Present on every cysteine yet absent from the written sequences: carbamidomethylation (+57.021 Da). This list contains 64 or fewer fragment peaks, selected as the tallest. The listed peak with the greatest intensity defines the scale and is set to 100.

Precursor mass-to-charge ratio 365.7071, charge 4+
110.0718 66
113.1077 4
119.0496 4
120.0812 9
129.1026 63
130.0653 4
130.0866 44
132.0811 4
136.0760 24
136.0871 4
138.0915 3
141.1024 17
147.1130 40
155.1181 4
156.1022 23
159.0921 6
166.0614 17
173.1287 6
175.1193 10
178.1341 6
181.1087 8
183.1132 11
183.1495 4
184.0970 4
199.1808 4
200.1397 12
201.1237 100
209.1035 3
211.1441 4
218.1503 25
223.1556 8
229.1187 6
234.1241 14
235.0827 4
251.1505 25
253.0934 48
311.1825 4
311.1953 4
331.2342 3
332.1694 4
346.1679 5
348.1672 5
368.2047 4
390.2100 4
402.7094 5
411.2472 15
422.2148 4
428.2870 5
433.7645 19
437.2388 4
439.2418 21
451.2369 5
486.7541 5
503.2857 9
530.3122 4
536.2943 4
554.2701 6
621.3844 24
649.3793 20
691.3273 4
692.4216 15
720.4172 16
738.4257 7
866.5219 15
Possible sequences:
1. DIIHDPGRGAPLAK: firm
Modified residues: none
Bonds covered: 6 of 13
Neutral mass: 1458.799 Da
Order not shown by the fragments: D1-I2, I3-D5, P6-A10
Explained peaks:
147.1130: y1
218.1503: y2
331.2342: y3
428.2870: y4
866.5219: y9
433.7645: y9++
229.1187: b2
129.1026: y1-H2O
130.0866: y1-NH3
200.1397: y2-H2O
201.1237: a2
311.1825: int(PGR)
368.2047: int(PGRG)
439.2418: int(PGRGA)
536.2943: int(PGRGAP)
110.0718: H immonium

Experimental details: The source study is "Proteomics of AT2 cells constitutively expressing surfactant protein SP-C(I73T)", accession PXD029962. Sample from Mus musculus. Sample details: strain: C57BL/6J; material: isolated lung alveolar type 2 cells; genotype: wild type (WT/CreERT). The protease here was trypsin. The instrument in this experiment was Q Exactive HF; ions were fragmented by HCD.